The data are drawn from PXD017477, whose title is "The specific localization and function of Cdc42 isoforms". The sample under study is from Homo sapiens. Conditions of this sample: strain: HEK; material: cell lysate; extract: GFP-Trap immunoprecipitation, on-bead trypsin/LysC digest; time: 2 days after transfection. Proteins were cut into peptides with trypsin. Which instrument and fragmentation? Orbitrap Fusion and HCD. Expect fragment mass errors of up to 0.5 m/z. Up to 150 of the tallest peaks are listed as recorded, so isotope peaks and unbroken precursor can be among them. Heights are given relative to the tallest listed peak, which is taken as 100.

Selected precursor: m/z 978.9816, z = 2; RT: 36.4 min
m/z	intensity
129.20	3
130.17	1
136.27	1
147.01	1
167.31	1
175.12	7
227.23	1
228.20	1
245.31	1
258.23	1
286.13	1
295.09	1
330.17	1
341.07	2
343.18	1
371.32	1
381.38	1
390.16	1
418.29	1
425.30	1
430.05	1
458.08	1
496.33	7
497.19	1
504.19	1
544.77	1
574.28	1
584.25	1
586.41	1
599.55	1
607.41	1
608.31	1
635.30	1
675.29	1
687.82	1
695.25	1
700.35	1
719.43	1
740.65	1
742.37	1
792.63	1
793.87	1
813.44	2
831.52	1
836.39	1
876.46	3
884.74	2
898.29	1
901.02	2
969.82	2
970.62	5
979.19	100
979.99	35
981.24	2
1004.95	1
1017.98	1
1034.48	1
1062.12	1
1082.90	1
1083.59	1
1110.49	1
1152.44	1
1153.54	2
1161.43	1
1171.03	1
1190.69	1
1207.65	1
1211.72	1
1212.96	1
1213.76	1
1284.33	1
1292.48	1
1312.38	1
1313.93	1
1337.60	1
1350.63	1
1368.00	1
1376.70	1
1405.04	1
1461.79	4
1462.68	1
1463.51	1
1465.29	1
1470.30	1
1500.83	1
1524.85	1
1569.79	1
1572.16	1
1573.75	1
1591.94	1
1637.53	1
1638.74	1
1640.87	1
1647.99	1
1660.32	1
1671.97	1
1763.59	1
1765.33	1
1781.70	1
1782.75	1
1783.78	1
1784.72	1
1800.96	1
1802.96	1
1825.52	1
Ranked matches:
- SSSREQEAGVLAMDALHR (prob. 0.99)
Modified residues: none | Elemental formula: C79H133N27O29S | Monoisotopic mass: 1955.9483 Da | Precursor mass error: +0.2 ppm | Matched intensity: 10% | Protein's organism: Homo sapiens | Precursor neutral mass: 1955.949 Da
Fragment assignments:
496.33,y4
1461.79,b14
969.82,prec-H2O^2
813.44,y7
1153.54,y11
425.30,y3
418.29,b4
497.19,y4 13C
742.37,y6
1462.68,b14 13C
390.16,a4
147.01,a2
675.29,b6